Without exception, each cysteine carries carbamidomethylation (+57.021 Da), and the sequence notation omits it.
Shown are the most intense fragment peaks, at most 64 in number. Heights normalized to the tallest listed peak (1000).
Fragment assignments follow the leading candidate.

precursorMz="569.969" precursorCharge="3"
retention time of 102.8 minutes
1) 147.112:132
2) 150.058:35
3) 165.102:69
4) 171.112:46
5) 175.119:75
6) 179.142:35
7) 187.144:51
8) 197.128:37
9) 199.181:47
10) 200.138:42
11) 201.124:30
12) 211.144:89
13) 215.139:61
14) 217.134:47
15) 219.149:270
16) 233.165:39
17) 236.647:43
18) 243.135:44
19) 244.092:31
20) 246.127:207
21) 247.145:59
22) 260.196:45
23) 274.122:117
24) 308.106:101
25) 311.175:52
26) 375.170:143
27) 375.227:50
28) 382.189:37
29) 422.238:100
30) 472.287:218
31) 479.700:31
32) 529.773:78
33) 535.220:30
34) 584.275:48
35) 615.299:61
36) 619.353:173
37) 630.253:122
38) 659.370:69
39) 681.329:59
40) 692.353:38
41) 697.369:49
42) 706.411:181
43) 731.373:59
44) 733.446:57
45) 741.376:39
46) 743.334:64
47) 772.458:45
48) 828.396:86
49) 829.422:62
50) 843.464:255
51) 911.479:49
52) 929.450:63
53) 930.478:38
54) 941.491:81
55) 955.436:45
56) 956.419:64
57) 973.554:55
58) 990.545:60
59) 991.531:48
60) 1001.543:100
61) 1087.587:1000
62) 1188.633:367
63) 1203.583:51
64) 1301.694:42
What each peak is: 147.112 = y1 | 260.196 = y2 | 706.411 = y6 | 843.464 = y7 | 422.238 = y7 2+ | 990.545 = y8 | 1087.587 = y9 | 1188.633 = y10 | 731.373 = y12 2+ | 247.145 = b2 | 219.149 = a2 | 171.112 = int(GL) | 187.144 = int(LT-CO) | 197.128 = int(LT-H2O) | 215.139 = int(LT) | 243.135 = int(LE) | 246.127 = int(CL-CO) | 274.122 = int(CL) | 308.106 = int(FC) | 375.170 = int(CLT) | 382.189 = int(PFH) | 681.329 = int(PFHGLE)
Assignment: VFCLTPFHGLEFIK, confident
PTMs: only the fixed ones; Molecular formula: C83H122N18O19S; Explained intensity: 57%; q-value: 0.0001; Protein: MPN domain-containing protein (g.22232, A0A1B6G315); Measured neutral mass: 1706.885 Da

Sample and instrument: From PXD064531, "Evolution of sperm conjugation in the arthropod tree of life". Sample conditions: organism: Cuerna striata; material: spermatostyles (pooled from several males); extract: SDS-PAGE gel slice, in-gel tryptic digest; fraction: gel slice 2. The proteins had been digested by trypsin. These spectra were measured on Orbitrap Fusion Lumos.